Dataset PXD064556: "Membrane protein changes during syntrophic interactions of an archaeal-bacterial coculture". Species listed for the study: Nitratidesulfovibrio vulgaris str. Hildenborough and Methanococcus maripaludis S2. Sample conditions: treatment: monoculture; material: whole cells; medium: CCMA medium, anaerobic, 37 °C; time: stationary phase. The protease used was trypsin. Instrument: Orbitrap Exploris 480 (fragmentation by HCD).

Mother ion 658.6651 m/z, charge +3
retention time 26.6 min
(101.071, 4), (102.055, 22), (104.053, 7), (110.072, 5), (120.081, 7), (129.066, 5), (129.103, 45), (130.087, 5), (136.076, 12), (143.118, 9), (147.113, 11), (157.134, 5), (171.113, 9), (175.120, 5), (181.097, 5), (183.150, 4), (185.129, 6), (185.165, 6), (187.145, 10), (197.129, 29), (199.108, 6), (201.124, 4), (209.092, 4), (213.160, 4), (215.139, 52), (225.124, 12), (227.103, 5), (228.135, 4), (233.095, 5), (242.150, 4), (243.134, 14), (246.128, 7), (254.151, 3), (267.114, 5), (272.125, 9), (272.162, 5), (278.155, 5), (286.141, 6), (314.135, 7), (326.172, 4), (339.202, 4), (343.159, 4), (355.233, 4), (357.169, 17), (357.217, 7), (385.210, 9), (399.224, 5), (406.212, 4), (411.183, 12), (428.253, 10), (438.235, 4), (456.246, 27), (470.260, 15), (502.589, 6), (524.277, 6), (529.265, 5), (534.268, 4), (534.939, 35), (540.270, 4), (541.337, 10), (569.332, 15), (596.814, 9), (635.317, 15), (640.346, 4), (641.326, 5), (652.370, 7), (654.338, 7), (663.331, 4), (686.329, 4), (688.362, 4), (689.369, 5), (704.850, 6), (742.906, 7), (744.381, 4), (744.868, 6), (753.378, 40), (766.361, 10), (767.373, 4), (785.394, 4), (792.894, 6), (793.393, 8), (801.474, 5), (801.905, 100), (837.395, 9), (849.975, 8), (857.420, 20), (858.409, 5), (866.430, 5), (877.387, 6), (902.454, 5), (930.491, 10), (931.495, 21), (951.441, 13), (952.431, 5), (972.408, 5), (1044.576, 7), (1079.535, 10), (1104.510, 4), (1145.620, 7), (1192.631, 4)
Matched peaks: 147.11 y1 +K, 278.16 y2 +M, 406.21 y3 +Q, 534.27 y4 +Q, 635.32 y5 +T, 766.36 y6 +M, 837.40 y7 +A, 951.44 y8 +N, 1079.54 y9 +K, 540.27 y9++, 1192.63 y10 +I, 596.81 y10++, 704.85 y12++ +TD, 753.38 y13++ +P, 801.91 y14++ +P, 534.94 y14+++, 866.43 y15++ +E, 243.13 b2 +EI, 129.10 y1-H2O, 130.09 y1-NH3, 744.38 y13-H2O++, 744.87 y13-NH3++, 792.89 y14-H2O++, 793.39 y14-NH3++, 857.42 y15-H2O++, 225.12 b2-H2O, 102.06 a1, 215.14 a2, 171.11 internal PT-CO, 181.10 internal PT-H2O, 199.11 internal PT, 209.09 internal EP-H2O, 227.10 internal EP, 233.10 internal MT, 314.14 internal PTD, 652.37 internal PPTDIK, 101.07 imm(Q), 104.05 imm(M)
ID: EIEPPTDIKNAMTQQMK
Assignment confidence: secure, 99%
Also possible: -
Calculated monoisotopic mass: 1972.9598 Da
Explained intensity: 54%
Bonds covered: 14 of 16
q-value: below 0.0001
Protein: Band 7 protein:Stomatin (MMP1036, Q6LYF5)
Protein's organism: Methanococcus maripaludis
Precursor neutral mass: 1972.973 Da
Residues whose order the peaks leave open: E1-I2, T6-D7